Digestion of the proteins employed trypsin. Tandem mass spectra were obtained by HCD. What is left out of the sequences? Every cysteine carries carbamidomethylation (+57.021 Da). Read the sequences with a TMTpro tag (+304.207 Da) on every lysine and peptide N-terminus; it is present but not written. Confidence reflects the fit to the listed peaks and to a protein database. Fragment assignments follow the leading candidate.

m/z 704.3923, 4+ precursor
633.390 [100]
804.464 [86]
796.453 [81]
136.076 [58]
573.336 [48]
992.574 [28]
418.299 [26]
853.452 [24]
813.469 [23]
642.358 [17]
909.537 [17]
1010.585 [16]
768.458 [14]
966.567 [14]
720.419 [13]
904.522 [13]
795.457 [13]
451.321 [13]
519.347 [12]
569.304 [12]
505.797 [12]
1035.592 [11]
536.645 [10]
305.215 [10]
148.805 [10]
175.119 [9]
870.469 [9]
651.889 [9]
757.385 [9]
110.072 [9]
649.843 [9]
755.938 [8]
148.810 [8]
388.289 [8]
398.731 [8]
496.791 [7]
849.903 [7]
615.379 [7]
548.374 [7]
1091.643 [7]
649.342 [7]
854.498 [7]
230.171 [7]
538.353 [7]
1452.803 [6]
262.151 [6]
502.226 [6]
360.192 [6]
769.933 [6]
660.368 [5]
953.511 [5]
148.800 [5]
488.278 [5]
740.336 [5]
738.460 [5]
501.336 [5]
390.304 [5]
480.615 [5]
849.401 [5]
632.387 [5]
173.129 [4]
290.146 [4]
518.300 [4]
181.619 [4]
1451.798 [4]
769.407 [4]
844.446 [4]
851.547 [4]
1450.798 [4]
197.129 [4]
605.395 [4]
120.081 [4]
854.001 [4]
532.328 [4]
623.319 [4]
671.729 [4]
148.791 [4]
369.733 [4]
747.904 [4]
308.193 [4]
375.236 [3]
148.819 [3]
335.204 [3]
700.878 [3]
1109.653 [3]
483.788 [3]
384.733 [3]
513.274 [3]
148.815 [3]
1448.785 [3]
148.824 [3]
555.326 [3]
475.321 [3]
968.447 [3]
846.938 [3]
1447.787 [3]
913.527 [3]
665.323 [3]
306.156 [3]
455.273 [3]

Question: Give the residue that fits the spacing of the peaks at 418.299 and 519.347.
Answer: gap=101.048; residue=threonine (T); residue mass=101.048

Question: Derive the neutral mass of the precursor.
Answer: Neutral mass = 4 × (m/z − 1.00728) = 2813.540 Da.

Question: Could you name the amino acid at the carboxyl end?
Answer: Arginine, R.

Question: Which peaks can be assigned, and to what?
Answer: b3 633.390, y12-H3PO4++ 804.464, b4 796.453, imm Y 136.076, y5 573.336, b6-H2O 992.574, b1 418.299, y12++ 853.452, y6-H3PO4 642.358, b5 909.537, b6 1010.585, a4 768.458, internal PAHKLD 966.567, y10-H3PO4++ 720.419, y14-H3PO4++ 904.522, b2 519.347, y12+++ 569.304, whole tag 305.215, y1 175.119, y8-H3PO4 870.469, y9-H3PO4++ 651.889, y7-H3PO4 757.385, imm H 110.072, y11-H3PO4++ 755.938, b3-H2O 615.379, b7-H2O 1091.643, y13-H3PO4++ isotope 854.498, y2 262.151, y14++ 953.511, y6 740.336, internal PAHK 738.460, b2-H2O 501.336, a1 390.304, y10++ 769.407, y12-H2O++ 844.446, internal PAHKL 851.547, internal VP 197.129, a3 605.395, y13-H3PO4++ 854.001, y3 375.236, y9++ 700.878, b7 1109.653, y10+++ 513.274, y5-H2O 555.326, y8 968.447, internal PAH 306.156

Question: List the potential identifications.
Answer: ITNYLTVPAHKLDS[+79.9663]PTLSR, secure

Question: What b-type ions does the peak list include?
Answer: b1, b2, b3, b4, b5, b6 and b7.

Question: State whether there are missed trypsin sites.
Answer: Total missed: 1 (after K11).

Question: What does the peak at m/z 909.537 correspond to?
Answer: The m/z 909.537 peak is b5, meaning the first 5 residues (ITNYL), charge 1+.